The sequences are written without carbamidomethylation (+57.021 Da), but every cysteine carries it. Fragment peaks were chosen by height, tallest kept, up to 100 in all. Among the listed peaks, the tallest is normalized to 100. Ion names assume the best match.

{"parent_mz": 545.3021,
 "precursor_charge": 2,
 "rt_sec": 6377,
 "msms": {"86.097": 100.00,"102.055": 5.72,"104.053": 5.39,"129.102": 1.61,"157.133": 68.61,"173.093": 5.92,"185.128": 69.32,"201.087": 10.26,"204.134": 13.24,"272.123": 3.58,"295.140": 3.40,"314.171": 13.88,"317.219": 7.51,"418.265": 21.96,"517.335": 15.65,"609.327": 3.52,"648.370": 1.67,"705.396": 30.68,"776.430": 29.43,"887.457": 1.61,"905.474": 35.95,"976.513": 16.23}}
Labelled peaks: 204.134 is y2 +GK, 317.219 is y3 +L, 418.265 is y4 +T, 517.335 is y5 +V, 648.370 is y6 +M, 705.396 is y7 +G, 776.430 is y8 +A, 905.474 is y9 +E, 976.513 is y10 +A, 185.128 is b2 +LA, 314.171 is b3 +E, 129.102 is y1-H2O, 887.457 is y9-H2O, 157.133 is a2, 173.093 is internal-AE-CO, 201.087 is internal-AE, 272.123 is internal-AEA, 86.097 is imm(L/I), 102.055 is imm(E), 104.053 is imm(M)
Assignment: LAEAGMVTLGK (very high)
Modified residues: none | Molecular formula: C47H84N12O15S | Intensity explained: 99% | Backbone bonds with an ion: 9 of 10 | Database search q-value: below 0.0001 | Observed mass: 1088.590 Da | Residues the ladder does not order: G10-K11

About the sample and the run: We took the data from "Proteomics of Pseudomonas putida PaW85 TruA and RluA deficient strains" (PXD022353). This one is from Pseudomonas putida KT2440. Sample conditions: strain: PaW85 (KT2440 isogenic); material: whole cells; genotype: rluA deletion; medium: M9 glucose + casamino acids; time: mid-log phase. Proteins were digested with trypsin. MS used: LTQ Orbitrap XL.